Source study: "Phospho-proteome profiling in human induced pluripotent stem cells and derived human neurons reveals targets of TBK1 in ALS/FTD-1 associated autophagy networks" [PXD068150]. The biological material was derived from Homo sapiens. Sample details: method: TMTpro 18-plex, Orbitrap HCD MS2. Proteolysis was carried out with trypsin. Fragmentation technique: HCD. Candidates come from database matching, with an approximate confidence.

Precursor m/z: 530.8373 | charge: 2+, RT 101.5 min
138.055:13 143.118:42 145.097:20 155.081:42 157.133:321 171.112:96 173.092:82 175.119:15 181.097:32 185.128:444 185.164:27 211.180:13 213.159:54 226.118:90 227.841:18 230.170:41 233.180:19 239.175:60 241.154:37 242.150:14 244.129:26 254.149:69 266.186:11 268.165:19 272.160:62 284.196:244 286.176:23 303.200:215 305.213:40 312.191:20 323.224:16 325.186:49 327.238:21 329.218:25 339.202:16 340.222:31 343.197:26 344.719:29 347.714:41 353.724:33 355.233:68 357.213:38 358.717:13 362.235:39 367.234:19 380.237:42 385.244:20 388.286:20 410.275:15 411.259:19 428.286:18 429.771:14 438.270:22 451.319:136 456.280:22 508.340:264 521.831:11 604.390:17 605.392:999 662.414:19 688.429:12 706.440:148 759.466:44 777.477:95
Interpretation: ALVATPGK[TMTpro] (prob. 99%)
Mods: a TMTpro tag on K8 | Calculated monoisotopic mass: 1059.6613 Da | Explained intensity: 77% | Bond coverage: 6 of 7 | Source protein: Nucleolin (NCL, P19338) | Taxon: Homo sapiens | Order taken from the database: A1-L2
Interpreted peaks: 143.118 is internal VA-28, 145.097 is internal AT-28, 155.081 is internal PG, 157.133 is a(2), 171.112 is internal VA, 173.092 is internal AT, 185.128 is b(2), 185.164 is internal LV-28, 213.159 is internal LV, 254.149 is internal VAT-18, 266.186 is b(3)-18, 272.160 is internal VAT, 284.196 is b(3), 305.213 is whole tag, 327.238 is a(4), 344.719 is y(4)-18^2, 353.724 is y(4)^2, 355.233 is b(4), 380.237 is y(5)-18^2, 385.244 is internal LVAT, 428.286 is a(5), 429.771 is y(6)-18^2, 438.270 is b(5)-18, 451.319 is y(1), 456.280 is b(5), 508.340 is y(2), 521.831 is precursor-18^2, 605.392 is y(3), 688.429 is y(4)-18, 706.440 is y(4), 759.466 is y(5)-18, 777.477 is y(5)